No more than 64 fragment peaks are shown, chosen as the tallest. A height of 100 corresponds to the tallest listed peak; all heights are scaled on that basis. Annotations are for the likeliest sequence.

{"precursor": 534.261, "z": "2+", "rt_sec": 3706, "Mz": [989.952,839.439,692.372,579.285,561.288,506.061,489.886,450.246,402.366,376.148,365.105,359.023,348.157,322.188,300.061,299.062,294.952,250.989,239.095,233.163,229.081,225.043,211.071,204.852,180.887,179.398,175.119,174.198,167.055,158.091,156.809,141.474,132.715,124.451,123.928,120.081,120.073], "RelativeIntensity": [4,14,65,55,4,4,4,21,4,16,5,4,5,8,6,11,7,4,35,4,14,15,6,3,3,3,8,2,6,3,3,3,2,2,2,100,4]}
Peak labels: 120.081 imm(F), 692.372 y5, 579.285 y4, 450.246 y3, 376.148 b3, 839.439 y6, 229.081 b2, 322.188 y2, 175.119 y1, 211.071 b2-H2O, 348.157 a3, 158.091 y1-NH3
What it could be:
1. [Acetyl]-DAFLEQFR (0.99)
Modifications: acetylation on the N-terminus
Chemical formula: C49H70N12O15
Calculated mass: 1066.5084 Da
Protein match: Tubulin gamma-2 chain (TUBG2, Q9NRH3)
Protein positions: 402-409
Organism: Homo sapiens

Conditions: The material is from Homo sapiens. Digestion enzyme: trypsin. The fragmentation method was HCD.